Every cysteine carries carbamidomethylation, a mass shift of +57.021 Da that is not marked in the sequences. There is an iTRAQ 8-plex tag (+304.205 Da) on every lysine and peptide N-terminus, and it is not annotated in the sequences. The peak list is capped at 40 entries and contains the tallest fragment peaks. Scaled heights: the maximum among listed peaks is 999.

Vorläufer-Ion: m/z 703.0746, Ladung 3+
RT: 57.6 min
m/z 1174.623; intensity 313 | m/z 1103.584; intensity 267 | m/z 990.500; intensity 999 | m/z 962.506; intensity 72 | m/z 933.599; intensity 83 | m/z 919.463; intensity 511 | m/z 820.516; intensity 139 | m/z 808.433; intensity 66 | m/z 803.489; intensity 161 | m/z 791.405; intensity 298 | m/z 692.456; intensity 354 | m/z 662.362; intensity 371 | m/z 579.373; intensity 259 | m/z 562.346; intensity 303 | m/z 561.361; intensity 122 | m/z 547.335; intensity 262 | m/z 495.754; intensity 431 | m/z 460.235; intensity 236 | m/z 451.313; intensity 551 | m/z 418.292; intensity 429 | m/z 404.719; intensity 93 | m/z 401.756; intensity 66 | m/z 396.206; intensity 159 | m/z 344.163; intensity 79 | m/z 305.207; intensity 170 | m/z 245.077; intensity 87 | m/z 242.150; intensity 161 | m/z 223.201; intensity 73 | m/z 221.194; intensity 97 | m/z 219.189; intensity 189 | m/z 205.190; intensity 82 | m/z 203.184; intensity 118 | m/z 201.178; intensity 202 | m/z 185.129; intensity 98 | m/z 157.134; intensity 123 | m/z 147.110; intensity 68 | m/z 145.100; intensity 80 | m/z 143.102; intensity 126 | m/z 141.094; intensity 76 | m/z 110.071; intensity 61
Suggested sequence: IEDEQALAIQLQK
How sure: 0.50
Competing matches: IEDEQALALQLQK (0.50)
Measured neutral mass: 2106.202 Da
Peak assignments (best match):
m/z 990.50: b6
m/z 451.31: y1
m/z 919.46: b5
m/z 418.29: b1
m/z 662.36: b3
m/z 692.46: y3
m/z 1174.62: b8
m/z 562.35: y2-17
m/z 791.41: b4
m/z 1103.58: b7
m/z 547.34: b2
m/z 579.37: y2
m/z 803.49: y4-17
m/z 242.15: int. IQ
m/z 820.52: y4
m/z 157.13: int. AL-28
m/z 561.36: y2-18
m/z 185.13: int. AL
m/z 245.08: int. ED
m/z 933.60: y5
m/z 962.51: a6

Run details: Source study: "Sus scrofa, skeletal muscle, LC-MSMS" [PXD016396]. Sampled organism(s): Sus scrofa domesticus. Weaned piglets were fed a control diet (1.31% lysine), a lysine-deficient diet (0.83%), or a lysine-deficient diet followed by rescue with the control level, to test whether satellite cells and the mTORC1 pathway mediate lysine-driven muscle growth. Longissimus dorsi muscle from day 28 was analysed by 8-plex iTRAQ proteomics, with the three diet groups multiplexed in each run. The sample was digested using trypsin. Mass spectrometer: Orbitrap Fusion. Fragmentation method: HCD.